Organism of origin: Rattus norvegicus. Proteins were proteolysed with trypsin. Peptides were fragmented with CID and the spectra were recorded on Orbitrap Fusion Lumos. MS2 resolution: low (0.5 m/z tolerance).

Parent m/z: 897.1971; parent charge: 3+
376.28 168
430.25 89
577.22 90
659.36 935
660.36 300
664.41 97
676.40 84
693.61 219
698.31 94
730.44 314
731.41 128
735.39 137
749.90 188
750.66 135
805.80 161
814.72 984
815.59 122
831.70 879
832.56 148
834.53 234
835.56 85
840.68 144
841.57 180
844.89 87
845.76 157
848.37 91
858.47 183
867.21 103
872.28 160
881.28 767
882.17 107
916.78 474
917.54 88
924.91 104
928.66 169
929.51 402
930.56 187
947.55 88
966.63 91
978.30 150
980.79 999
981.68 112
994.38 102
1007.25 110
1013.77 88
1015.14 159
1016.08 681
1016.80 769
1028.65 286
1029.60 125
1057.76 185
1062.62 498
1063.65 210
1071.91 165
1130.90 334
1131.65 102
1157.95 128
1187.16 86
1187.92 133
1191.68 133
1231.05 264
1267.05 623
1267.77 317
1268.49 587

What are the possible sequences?
  [TMT6plex]-SIFSAVLDELK[TMT6plex]VAQAPWK[TMT6plex], almost certain, 99%

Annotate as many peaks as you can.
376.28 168 y1
430.25 89 b2
577.22 90 ?
659.36 935 y3
660.36 300 y3 iso1
664.41 97 b4
676.40 84 y14+++
693.61 219 y8++
698.31 94 ?
730.44 314 y4
731.41 128 y4 iso1
735.39 137 b5
749.90 188 y9++
750.66 135 ?
805.80 161 ?
814.72 984 y10++
815.59 122 ?
831.70 879 b11++
832.56 148 ?
834.53 234 b6
835.56 85 b6 iso1
840.68 144 ?
841.57 180 ?
844.89 87 ?
845.76 157 ?
848.37 91 ?
858.47 183 y5
867.21 103 ?
872.28 160 y11++ or b12-H2O++
881.28 767 b12++
882.17 107 ?
916.78 474 b13++
917.54 88 ?
924.91 104 ?
928.66 169 y12++
929.51 402 y6
930.56 187 y6 iso1
947.55 88 b7
966.63 91 ?
978.30 150 y13++
980.79 999 b14++
981.68 112 ?
994.38 102 ?
1007.25 110 b15-H2O++
1013.77 88 y14++
1015.14 159 ?
1016.08 681 b15++
1016.80 769 ?
1028.65 286 y7
1029.60 125 y7 iso1
1057.76 185 ?
1062.62 498 b8
1063.65 210 b8 iso1
1071.91 165 ?
1130.90 334 y16++
1131.65 102 ?
1157.95 128 b17++
1187.16 86 y17++
1187.92 133 ?
1191.68 133 b9
1231.05 264 ?
1267.05 623 ?
1267.77 317 ?
1268.49 587 ?

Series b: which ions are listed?
b2, b4, b5, b6, b7, b8, b9, b11, b12, b13, b14, b15 and b17.